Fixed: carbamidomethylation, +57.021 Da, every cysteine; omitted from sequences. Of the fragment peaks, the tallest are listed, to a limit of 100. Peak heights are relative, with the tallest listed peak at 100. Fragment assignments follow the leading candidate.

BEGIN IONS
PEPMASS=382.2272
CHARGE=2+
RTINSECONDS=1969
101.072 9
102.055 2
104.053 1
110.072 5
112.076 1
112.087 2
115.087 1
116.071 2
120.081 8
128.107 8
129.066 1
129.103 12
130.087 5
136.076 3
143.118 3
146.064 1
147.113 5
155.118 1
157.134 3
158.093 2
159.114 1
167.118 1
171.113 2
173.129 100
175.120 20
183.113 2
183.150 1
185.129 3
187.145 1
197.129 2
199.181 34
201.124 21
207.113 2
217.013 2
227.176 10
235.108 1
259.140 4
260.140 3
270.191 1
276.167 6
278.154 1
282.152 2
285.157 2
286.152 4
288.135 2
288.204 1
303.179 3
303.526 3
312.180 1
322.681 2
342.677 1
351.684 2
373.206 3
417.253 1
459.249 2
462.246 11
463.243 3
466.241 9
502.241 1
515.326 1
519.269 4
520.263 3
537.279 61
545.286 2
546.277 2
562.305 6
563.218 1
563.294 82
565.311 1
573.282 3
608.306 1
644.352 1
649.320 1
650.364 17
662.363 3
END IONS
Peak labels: y1 = 175.12; y4 = 466.24; y5 = 537.28; y6 = 650.36; b2 = 227.18; y1-NH3 = 158.09; y5-H2O = 519.27; y5-H2O++ = 260.14; a2 = 199.18; imm. R-NH3 = 112.09; imm. F = 120.08
First choice: IIAFSGR [probable, 95%]
Modified residues: none | Calculated monoisotopic mass: 762.4388 Da | Cleavages seen: 4 of 6 | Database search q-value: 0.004 | From protein: Sulfur carrier protein FdhD (fdhD, A0A3D9KFU6)

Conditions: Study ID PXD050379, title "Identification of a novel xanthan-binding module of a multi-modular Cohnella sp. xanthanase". The sample was sourced from Cohnella sp. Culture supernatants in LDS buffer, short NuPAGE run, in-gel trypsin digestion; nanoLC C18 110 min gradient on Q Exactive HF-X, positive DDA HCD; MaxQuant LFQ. Digest: trypsin. Fragmented by HCD.